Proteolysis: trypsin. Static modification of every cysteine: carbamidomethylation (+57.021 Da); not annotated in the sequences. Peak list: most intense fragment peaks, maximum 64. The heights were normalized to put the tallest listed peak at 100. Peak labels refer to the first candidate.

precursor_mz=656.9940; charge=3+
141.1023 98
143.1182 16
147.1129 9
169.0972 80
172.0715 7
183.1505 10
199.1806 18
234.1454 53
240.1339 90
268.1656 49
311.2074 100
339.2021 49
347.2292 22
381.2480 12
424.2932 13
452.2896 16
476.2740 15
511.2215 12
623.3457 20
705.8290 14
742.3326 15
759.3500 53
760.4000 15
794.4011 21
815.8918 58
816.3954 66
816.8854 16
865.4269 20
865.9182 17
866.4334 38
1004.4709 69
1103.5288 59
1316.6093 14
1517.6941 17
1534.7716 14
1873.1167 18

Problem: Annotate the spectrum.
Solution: y1 = 147.11 | y2 = 234.15 | y3 = 347.23 | y4 = 476.27 | y6 = 760.40 | y8 = 1004.47 | y9 = 1103.53 | y13 = 1517.69 | y13²⁺ = 759.35 | y14²⁺ = 815.89 | y15²⁺ = 865.43 | b2 = 169.10 | b3 = 240.13 | b4 = 339.20 | b5 = 452.29 | b7 = 623.35 | b9 = 866.43 | a2 = 141.10 | a4 = 311.21 | a5 = 424.29 | internal-GN = 172.07 | internal-PAV = 268.17 | internal-PAVL = 381.25 | y14²⁺ 13C = 816.40

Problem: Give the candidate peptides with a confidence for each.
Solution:
* APAVLGNNEVDEHFELSK - confident

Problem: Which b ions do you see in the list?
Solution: b2, b3, b4, b5, b7 and b9.

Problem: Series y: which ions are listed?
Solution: y1, y2, y3, y4, y6, y8, y9, y13, y14 and y15.

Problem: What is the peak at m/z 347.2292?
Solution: mz=347.2292; ion=y3; description=the last 3 residues (LSK), charge 1+